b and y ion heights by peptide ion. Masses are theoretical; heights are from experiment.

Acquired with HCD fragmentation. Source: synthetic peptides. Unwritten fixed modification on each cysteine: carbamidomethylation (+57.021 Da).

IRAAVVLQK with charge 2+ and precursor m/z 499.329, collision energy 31
147.113:0.318 y1 | 270.192:0.023 b2 | 275.171:0.159 y2 | 305.705:0.045 b6^2+ | 362.247:0.045 b7^2+ |
388.255:0.114 y3 | 412.267:0.023 b4 | 487.324:0.045 y4 | 511.335:0.295 b5 | 610.404:1.000 b6 |
723.488:0.977 b7 | 728.466:0.045 y7 | 851.546:0.477 b8

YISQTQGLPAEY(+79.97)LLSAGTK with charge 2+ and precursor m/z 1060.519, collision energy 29
147.113:0.020 y1 | 277.155:0.100 b2 | 305.182:0.090 y3 | 364.187:0.020 b3 | 376.219:0.060 y4 |
463.251:0.150 y5 | 492.245:0.030 b4 | 576.335:0.060 y6 | 593.293:0.070 b5 | 615.294:0.080 y11^2+ |
689.419:0.030 y7 | 721.352:0.040 b6 | 778.373:0.060 b7 | 814.900:0.020 y15^2+ | 891.457:0.050 b8 |
932.449:0.050 y8 | 1061.491:0.100 y9 | 1132.529:0.040 y10 | 1229.581:1.000 y11 | 1342.665:0.060 y12 |
1399.687:0.280 y13 | 1628.793:0.060 y15

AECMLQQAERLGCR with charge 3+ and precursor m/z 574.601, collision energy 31
175.119:0.030 y1 | 201.087:0.140 b2 | 331.182:0.020 y5^2+ | 361.118:0.110 b3 | 392.171:0.020 y3 |
395.703:0.020 y6^2+ | 431.222:0.060 y7^2+ | 495.251:0.110 y8^2+ | 505.255:0.020 y4 | 559.280:0.300 y9^2+ |
615.822:0.560 y10^2+ | 661.356:0.010 y5 | 681.342:0.540 y11^2+ | 761.358:1.000 y12^2+ | 825.879:0.050 y13^2+

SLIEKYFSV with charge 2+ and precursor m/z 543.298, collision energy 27
118.086:0.100 y1 | 201.123:0.620 b2 | 205.118:0.200 y2 | 314.207:0.110 b3 | 443.239:0.370 y7^2+ |
499.781:0.050 y8^2+ | 515.250:0.050 y4 | 643.345:0.180 y5 | 772.388:0.660 y6 | 881.477:0.160 b7 |
885.472:1.000 y7 | 968.509:0.120 b8

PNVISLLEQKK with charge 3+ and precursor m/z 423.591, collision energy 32
147.113:0.160 y1 | 212.103:0.900 b2 | 266.658:0.010 y4^2+ | 275.208:0.370 y2 | 311.171:1.000 b3 |
323.200:0.210 y5^2+ | 379.742:0.060 y6^2+ | 403.266:0.280 y3 | 423.258:0.130 y7^2+ | 424.255:0.320 b4 |
479.800:0.120 y8^2+ | 511.287:0.440 b5 | 529.334:0.040 y9^2+ | 532.309:0.880 y4 | 586.356:0.040 y10^2+ |
624.372:0.110 b6 | 645.393:0.840 y5 | 758.477:0.180 y6 | 845.509:0.480 y7 | 958.593:0.230 y8

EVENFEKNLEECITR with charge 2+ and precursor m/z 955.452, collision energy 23
276.167:0.083 y2 | 549.281:0.250 y4 | 619.272:0.250 b5 | 678.324:0.333 y5 | 719.853:0.083 y11^2+ |
748.315:0.250 b6 | 776.875:1.000 y12^2+ | 807.367:0.250 y6 | 841.396:0.750 y13^2+ | 890.930:0.417 y14^2+ |
920.451:0.250 y7 | 990.453:0.083 b8 | 1034.494:0.750 y8 | 1103.537:0.167 b9 | 1162.589:0.500 y9 |
1232.579:0.167 b10 | 1291.631:0.417 y10 | 1361.622:0.167 b11 | 1438.699:0.167 y11

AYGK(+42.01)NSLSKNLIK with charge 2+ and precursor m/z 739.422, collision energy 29
147.113:0.350 y1 | 235.108:0.180 b2 | 260.197:0.240 y2 | 292.129:0.050 b3 | 373.281:0.060 y3 |
462.235:0.150 b4 | 487.324:0.130 y4 | 496.264:0.020 b9^2+ | 508.809:0.040 y9^2+ | 553.285:0.250 b10^2+ |
576.278:0.090 b5 | 593.861:0.180 y10^2+ | 609.828:0.200 b11^2+ | 615.419:0.100 y5 | 622.372:1.000 y11^2+ |
663.310:0.040 b6 | 666.370:0.020 b12^2+ | 702.451:0.280 y6 | 703.904:0.440 y12^2+ | 776.394:0.050 b7 |
815.535:0.180 y7 | 863.426:0.010 b8 | 902.567:0.320 y8 | 991.521:0.050 b9 | 1016.610:0.660 y9 |
1105.564:0.150 b10 | 1186.715:0.080 y10 | 1218.648:0.310 b11 | 1243.737:0.370 y11 | 1331.732:0.190 b12

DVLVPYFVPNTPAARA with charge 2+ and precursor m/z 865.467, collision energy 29
215.103:0.410 b2 | 328.187:1.000 b3 | 399.217:0.010 y8^2+ | 427.255:0.150 b4 | 448.751:0.010 y9^2+ |
485.283:0.040 y5 | 586.331:0.010 y6 | 652.343:0.300 y12^2+ | 700.374:0.010 y7 | 701.878:0.050 y13^2+ |
797.426:0.600 y8 | 834.440:0.030 b7 | 896.495:0.110 y9 | 933.508:0.010 b8 | 1043.563:0.100 y10 |
1206.627:0.030 y11 | 1303.679:0.790 y12

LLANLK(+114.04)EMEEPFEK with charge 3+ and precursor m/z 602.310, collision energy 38
147.113:0.150 y1 | 227.175:0.320 b2 | 260.642:0.010 y4^2+ | 276.155:0.200 y2 | 298.213:0.040 b3 |
412.255:0.070 b4 | 423.224:0.150 y3 | 520.277:1.000 y4 | 525.340:0.030 b5 | 640.795:0.060 y9^2+ |
649.319:0.150 y5 | 697.337:0.060 y10^2+ | 754.359:0.010 y11^2+ | 778.362:0.190 y6 | 909.402:0.300 y7 |
1038.445:0.390 y8 | 1280.583:0.120 y9

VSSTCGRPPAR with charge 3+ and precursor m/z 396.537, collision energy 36
172.108:0.020 y3^2+ | 175.119:0.740 y1 | 187.108:0.130 b2 | 220.634:0.030 y4^2+ | 246.156:0.020 y2 |
327.196:0.080 y6^2+ | 343.209:0.080 y3 | 407.211:0.160 y7^2+ | 440.262:1.000 y4 | 457.735:0.140 y8^2+ |
501.251:0.360 y9^2+ | 544.767:0.870 y10^2+ | 653.384:0.020 y6 | 813.415:0.020 y7 | 845.393:0.020 b8

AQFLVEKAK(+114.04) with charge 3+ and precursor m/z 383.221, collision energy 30
200.103:1.000 b2 | 261.156:0.280 y1 | 332.193:0.020 y2 | 344.703:0.030 y5^2+ | 347.171:0.800 b3 |
460.288:0.570 y3 | 559.324:0.010 b5 | 589.330:0.760 y4 | 688.399:0.610 y5 | 801.483:0.120 y6

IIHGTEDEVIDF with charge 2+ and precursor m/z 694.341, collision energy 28
166.086:0.290 y1 | 281.113:0.760 y2 | 364.234:0.070 b3 | 383.690:0.020 b7^2+ | 394.197:0.090 y3 |
421.256:0.010 b4 | 448.211:0.130 b8^2+ | 497.746:0.120 b9^2+ | 522.303:0.030 b5 | 554.288:0.010 b10^2+ |
611.801:0.040 b11^2+ | 651.346:0.040 b6 | 766.373:0.080 b7 | 895.416:0.610 b8 | 994.484:1.000 b9 |
1107.568:0.400 b10 | 1222.595:0.140 b11

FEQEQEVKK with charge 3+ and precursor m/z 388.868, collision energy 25
147.113:0.520 y1 | 187.642:0.120 y3^2+ | 275.208:0.360 y2 | 277.118:0.680 b2 | 316.192:0.060 y5^2+ |
374.276:0.300 y3 | 380.714:0.200 y6^2+ | 405.177:0.080 b3 | 444.743:1.000 y7^2+ | 503.319:0.320 y4 |
509.264:0.820 y8^2+ | 534.219:0.160 b4 | 631.377:0.280 y5 | 760.420:0.260 y6

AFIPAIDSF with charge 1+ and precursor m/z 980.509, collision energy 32
166.086:0.060 y1 | 219.113:0.550 b2 | 253.118:0.280 y2 | 332.197:0.210 b3 | 368.145:0.100 y3 |
429.250:0.100 b4 | 481.229:0.110 y4 | 500.287:0.300 b5 | 552.266:0.040 y5 | 613.371:0.020 b6 |
649.319:1.000 y6 | 762.403:0.060 y7